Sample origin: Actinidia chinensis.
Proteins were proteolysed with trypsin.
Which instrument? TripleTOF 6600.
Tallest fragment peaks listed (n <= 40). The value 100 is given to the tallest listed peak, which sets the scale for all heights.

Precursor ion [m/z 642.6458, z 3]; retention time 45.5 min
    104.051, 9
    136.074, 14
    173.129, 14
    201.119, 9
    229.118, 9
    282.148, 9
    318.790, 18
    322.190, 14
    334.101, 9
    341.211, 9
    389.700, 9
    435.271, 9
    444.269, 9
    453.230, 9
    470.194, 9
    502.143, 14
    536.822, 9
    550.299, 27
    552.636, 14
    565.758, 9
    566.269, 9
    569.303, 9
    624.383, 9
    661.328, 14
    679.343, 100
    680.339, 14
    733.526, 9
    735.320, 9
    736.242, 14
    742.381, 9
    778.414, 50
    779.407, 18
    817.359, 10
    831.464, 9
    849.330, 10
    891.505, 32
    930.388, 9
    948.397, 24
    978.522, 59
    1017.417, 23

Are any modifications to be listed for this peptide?
None to report.

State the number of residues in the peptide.
The peptide is 17 residues long.

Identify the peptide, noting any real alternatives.
  MSDITDEGVSLVEDLFR (99%)

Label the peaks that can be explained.
M immonium	104.051
internal DI	229.118
y2+	322.190
b3+	334.101
y3+	435.271
y4+	550.299
y5-H2O+	661.328
y5+	679.343
y6+	778.414
b8+	849.330
y7+	891.505
b9-H2O+	930.388
b9+	948.397
y8+	978.522
b10-H2O+	1017.417

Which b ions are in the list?
b3, b8 and b9.